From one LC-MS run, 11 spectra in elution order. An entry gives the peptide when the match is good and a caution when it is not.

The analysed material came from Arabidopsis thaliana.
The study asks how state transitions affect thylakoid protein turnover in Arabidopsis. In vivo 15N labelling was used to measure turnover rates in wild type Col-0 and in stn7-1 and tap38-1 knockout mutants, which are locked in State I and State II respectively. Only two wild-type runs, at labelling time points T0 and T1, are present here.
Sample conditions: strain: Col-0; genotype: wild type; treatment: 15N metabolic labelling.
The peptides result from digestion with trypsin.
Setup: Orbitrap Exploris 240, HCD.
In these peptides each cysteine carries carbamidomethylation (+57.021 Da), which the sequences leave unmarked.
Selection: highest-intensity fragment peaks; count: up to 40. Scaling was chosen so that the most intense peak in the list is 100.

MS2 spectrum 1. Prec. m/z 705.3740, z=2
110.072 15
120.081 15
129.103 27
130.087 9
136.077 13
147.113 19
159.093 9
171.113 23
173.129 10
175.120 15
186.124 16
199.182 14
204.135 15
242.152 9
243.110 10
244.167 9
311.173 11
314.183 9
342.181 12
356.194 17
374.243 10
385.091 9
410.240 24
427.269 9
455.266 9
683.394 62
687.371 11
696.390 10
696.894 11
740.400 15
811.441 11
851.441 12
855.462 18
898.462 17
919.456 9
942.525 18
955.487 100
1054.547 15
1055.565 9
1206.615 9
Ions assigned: y1 (147.113), y2 (204.135), y4 (374.243), y8 (740.400), y9 (811.441), y10 (898.462), y11 (955.487), y12 (1054.547), b2 (171.113), b3 (242.152), b4 (356.194), b5 (455.266), b14 (1206.615), y1-H2O (129.103), y1-NH3 (130.087), y2-H2O (186.124), a5 (427.269), int GAN (243.110), int GANV (342.181)
Top hit: LGANVGSAQ[Ammonia-loss]GPTGLGK - more likely than not, 70% / anything else - less likely, 30%

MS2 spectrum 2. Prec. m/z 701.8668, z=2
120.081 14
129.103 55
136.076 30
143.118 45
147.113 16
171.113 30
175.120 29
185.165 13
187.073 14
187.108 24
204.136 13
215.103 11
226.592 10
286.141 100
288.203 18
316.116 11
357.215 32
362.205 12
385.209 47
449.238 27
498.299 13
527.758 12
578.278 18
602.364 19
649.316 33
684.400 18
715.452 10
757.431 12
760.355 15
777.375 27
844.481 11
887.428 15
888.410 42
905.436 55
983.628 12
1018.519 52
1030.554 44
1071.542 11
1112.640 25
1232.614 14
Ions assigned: y1 (147.113), y2 (204.136), y4 (362.205), y5 (449.238), y6 (578.278), y7 (649.316), y8 (777.375), y9 (905.436), y10 (1018.519), y12 (1232.614), b2 (171.113), b3 (286.141), b4 (385.209), y1-H2O (129.103), y2-NH3 (187.108), y8-NH3 (760.355), y9-H2O (887.428), y9-NH3 (888.410), a2 (143.118), a4 (357.215), int DV (215.103)
Top hit: GLDVIQQAQ[Deamidated]SGTGK - almost certain, 99%

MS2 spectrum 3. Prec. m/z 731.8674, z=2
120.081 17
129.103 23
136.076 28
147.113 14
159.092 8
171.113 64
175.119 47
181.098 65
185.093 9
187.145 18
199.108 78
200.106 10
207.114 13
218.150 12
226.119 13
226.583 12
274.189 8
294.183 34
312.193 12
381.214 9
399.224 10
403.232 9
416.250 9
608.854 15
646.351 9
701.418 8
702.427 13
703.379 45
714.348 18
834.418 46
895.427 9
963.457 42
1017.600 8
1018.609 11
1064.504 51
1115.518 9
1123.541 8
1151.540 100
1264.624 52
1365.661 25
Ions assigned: y1 (175.119), y5 (646.351), y6 (703.379), y7 (834.418), y8 (963.457), y9 (1064.504), y10 (1151.540), y11 (1264.624), y12 (1365.661), b2 (199.108), b3 (312.193), b4 (399.224), b2-H2O (181.098), b3-H2O (294.183), b4-H2O (381.214), a2 (171.113)
Top hit: PTLSTEMGTLQER - almost certain, 99%

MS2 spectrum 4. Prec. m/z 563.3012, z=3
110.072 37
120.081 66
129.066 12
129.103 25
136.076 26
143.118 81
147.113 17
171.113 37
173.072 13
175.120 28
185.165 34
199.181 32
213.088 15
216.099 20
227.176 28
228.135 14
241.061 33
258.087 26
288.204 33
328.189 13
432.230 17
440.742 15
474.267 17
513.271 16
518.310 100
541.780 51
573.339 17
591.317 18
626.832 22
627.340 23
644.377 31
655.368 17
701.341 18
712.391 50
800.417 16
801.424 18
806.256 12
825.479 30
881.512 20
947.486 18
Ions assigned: y1 (147.113), y6 (701.341), y7 (800.417), b2 (227.176), y1-H2O (129.103), a2 (199.181), Imm-H (110.072), Imm-Y (136.076)
Top hit: ILVLGGN[Deamidated]GYVGSHICK - about even, 60% / anything else - about even, 40%

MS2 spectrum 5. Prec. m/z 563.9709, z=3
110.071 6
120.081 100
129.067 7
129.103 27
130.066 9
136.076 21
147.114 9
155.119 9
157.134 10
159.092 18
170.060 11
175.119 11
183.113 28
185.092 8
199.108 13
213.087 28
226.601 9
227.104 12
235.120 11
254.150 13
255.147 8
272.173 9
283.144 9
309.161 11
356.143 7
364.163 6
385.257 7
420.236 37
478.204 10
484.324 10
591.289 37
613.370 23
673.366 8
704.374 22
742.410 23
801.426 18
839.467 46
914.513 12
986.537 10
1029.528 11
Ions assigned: y1 (175.119), y2 (272.173), y3 (385.257), y4 (484.324), y5 (613.370), y6 (742.410), y7 (839.467), y7 2+ (420.236), y8 (986.537), b2 (235.120), b3 (364.163), b4 (478.204), b5 (591.289), b6 (704.374), y2-NH3 (255.147), int PE-CO (199.108), int PE (227.104), Imm-H (110.071), Imm-F (120.081)
Top hit: PHENLIFPEEVLPR - almost certain, 99%

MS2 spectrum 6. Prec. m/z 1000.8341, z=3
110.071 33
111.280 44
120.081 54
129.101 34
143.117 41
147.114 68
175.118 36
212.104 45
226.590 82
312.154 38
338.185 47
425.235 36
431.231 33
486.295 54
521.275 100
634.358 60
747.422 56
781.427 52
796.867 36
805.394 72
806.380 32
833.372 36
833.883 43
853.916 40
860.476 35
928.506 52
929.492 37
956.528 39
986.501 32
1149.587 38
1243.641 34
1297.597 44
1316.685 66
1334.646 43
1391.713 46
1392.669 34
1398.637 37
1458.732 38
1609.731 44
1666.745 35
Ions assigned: y1 (147.114), y4 (521.275), y5 (634.358), y6 (781.427), y7 (928.506), y14 2+ (805.394), y15 2+ (833.883), b3 (338.185), b8 (747.422), b12 (1149.587), b15 (1391.713), y1-H2O (129.101), y14-NH3 2+ (796.867), b14-H2O (1316.685), int GPG (212.104), int VLSM (431.231), Imm-H (110.071), Imm-F (120.081)
Top hit: LSHVGPGVLSMANAGPN[Ammonia-loss]TNGSQFFICTIK - less likely, 15% / LSHVGPGVLSMANAGPNTN[Ammonia-loss]GSQFFICTIK - less likely, 15% / LSHVGPGVLSMANAGPNTNGSQ[Ammonia-loss]FFICTIK - less likely, 5% / anything else - more likely than not, 65%

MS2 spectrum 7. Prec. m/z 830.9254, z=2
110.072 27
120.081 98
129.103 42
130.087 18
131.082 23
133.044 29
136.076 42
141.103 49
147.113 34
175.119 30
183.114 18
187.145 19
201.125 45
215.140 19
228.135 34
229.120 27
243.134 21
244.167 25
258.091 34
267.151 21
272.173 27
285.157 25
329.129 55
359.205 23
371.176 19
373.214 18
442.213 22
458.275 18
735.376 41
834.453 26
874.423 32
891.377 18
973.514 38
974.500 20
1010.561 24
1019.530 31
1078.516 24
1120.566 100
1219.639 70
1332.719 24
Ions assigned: y1 (175.119), y8 (874.423), y10 (1120.566), y11 (1219.639), y12 (1332.719), b3 (329.129), b4 (442.213), a2 (141.103), int AVG (228.135), int PCI (371.176), Imm-F (120.081), Imm-C(cam) (133.044)
Top hit: APCIVFVDEIDAVGR - highly likely, 90%

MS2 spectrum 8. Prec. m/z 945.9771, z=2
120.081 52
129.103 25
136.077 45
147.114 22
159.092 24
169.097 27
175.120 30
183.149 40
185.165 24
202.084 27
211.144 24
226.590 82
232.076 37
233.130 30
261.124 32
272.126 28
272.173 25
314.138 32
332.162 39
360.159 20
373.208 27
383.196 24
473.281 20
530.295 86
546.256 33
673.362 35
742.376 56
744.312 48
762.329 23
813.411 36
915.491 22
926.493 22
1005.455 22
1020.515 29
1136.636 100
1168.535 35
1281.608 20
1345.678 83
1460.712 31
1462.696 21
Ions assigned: y1 (175.120), y2 (272.173), y9 (1020.515), y12 (1345.678), y13 (1460.712), b2 (261.124), b3 (332.162), b5 (546.256), a2 (233.130), int PAVD (383.196), Imm-Y (136.077)
Top hit: YPAVDPLDSTSTMLQPR - highly likely, 90%

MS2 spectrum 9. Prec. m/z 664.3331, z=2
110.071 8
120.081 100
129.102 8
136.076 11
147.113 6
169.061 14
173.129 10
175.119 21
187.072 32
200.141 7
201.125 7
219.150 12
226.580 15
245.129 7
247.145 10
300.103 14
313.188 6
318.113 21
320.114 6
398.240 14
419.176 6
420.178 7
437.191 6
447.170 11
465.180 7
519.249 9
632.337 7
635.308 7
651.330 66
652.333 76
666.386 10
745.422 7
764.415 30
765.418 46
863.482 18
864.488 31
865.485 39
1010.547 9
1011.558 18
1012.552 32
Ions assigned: y1 (175.119), y5 (651.330), y6 (764.415), y7 (863.482), y8 (1010.547), b2 (187.072), b3 (318.113), b4 (465.180), b2-H2O (169.061), b3-H2O (300.103), b4-H2O (447.170), int FV-CO (219.150), int PF (245.129), int FV (247.145), Imm-F (120.081)
Top hit: Q[Deamidated]GMFVIPFMTR - almost certain, 99%

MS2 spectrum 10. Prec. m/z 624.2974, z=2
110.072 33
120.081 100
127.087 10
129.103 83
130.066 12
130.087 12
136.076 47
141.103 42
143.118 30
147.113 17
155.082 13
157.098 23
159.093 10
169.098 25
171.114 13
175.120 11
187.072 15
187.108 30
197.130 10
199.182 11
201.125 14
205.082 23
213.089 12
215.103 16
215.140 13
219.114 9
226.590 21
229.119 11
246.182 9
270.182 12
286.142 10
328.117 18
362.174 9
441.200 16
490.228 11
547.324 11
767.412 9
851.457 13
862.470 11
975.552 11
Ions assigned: y2 (205.082), b2 (215.103), b3 (362.174), b5 (490.228), y2-H2O (187.072), a2 (187.108), int GID (286.142), int DPD (328.117), int IDPD (441.200), Imm-F (120.081)
Top hit: DVFAGIDPDLDA - more likely than not, 70% / anything else - less likely, 30%

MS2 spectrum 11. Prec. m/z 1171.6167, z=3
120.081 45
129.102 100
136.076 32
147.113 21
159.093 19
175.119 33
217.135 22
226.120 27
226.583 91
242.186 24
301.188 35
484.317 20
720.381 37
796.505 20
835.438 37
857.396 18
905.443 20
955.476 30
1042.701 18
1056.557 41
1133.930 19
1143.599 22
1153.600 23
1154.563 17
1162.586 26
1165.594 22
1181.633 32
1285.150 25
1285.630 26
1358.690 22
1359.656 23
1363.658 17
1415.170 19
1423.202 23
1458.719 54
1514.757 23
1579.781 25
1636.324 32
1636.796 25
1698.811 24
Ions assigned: y1 (175.119), y17 2+ (955.476), y23 2+ (1285.630), y25 2+ (1423.202), y26 2+ (1458.719), y28 2+ (1579.781), y29 2+ (1636.324), b2 (242.186), b4 (484.317), b7 (796.505), prec-H2O 3+ (1165.594), int KAT (301.188), Imm-F (120.081)
Top hit: LKLELAQFAELEAFSQ[Deamidated]FSSDLDKATQNQLAR - less likely, 25% / LKLELAQFAELEAFSQFSSDLDKATQNQ[Deamidated]LAR - less likely, 20% / LKLELAQFAELEAFSQFSSDLDKATQ[Deamidated]NQLAR - less likely, 20% / LKLELAQFAELEAFSQFSSDLDKATQN[Deamidated]QLAR - less likely, 15% / anything else - less likely, 20%